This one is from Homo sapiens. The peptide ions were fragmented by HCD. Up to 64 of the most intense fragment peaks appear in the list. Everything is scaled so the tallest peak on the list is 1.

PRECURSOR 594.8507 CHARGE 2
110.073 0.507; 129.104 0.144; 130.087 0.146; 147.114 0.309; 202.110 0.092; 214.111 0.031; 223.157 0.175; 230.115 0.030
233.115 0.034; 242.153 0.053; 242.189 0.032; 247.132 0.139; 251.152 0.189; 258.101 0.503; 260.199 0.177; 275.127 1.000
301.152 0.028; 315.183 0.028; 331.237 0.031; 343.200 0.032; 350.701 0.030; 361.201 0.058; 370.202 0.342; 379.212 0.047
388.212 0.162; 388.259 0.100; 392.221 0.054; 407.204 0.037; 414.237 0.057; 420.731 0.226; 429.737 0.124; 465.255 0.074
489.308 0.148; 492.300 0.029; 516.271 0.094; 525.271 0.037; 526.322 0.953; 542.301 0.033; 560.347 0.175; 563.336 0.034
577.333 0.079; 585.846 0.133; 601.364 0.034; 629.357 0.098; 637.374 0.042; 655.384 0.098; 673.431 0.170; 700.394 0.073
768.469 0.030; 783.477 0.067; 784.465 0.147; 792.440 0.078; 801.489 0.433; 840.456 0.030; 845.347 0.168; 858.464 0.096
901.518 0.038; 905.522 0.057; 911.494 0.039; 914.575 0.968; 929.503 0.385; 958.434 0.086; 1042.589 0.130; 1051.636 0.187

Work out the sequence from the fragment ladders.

The neutral mass is 1187.687 Da for the 2+ precursor at m/z 594.8507.

Stepping through the y ions from the C-terminus, beginning from water plus a proton (19.018):
y1 147.114: +128.096 = K
y2 260.199: +113.085 = L/I
y3 331.237: +71.038 = A
y4 388.259: +57.022 = G
y5 489.308: +101.049 = T
y6 560.347: +71.039 = A
y7 673.431: +113.084 = L/I
y8 801.489: +128.058 = Q
y9 914.575: +113.086 = L/I
y10 1051.636: +137.061 = H
From the final y ion to the full peptide (MH+): 137.06 = H

We read the b series from the N-terminus, starting from a proton (1.007):
b2 275.127: +274.120 = maybe H + H
b3 388.212: +113.085 = L/I
b4 516.271: +128.059 = Q
b5 629.357: +113.086 = L/I
b6 700.394: +71.037 = A
b8 858.464: +158.070 = a gap consistent with A + S, or G + T
b9 929.503: +71.039 = A
b10 1042.589: +113.086 = L/I
Step from the last b ion to MH+ less water: 128.09 = K

HHIQIATGAIK matches; calculated mass 1187.677 Da. The ladders do not distinguish L from I.

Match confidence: 99%
Fragment ions: imm(H) at 110.073 | y1-H2O at 129.104 | y1-NH3 at 130.087 | y1 at 147.114 | HI-CO internal at 223.157 | ATG internal at 230.115 | IQ internal at 242.153 | y2-H2O at 242.189 | a2 at 247.132 | HI internal at 251.152 | y2 at 260.199 | b2 at 275.127 | ATGA internal at 301.152 | b5 2+ at 315.183 | y3 at 331.237 | IATG internal at 343.200 | b6 2+ at 350.701 | b3-H2O at 370.202 | HIQ internal at 379.212 | b3 at 388.212 | y4 at 388.259 | b7-H2O 2+ at 392.221 | QIAT internal at 414.237 | b8-H2O 2+ at 420.731 | b8 2+ at 429.737 | b9 2+ at 465.255 | y5 at 489.308 | HIQI internal at 492.300 | b4 at 516.271 | y10 2+ at 526.322 | y6 at 560.347 | parent-H2O 2+ at 585.846 | a5 at 601.364 | b5 at 629.357 | y7 at 673.431 | b6 at 700.394 | y8-H2O at 783.477 | y8-NH3 at 784.465 | y8 at 801.489 | b8-H2O at 840.456 | b8 at 858.464 | b9-H2O at 911.494 | y9 at 914.575 | b9 at 929.503 | b10 at 1042.589 | y10 at 1051.636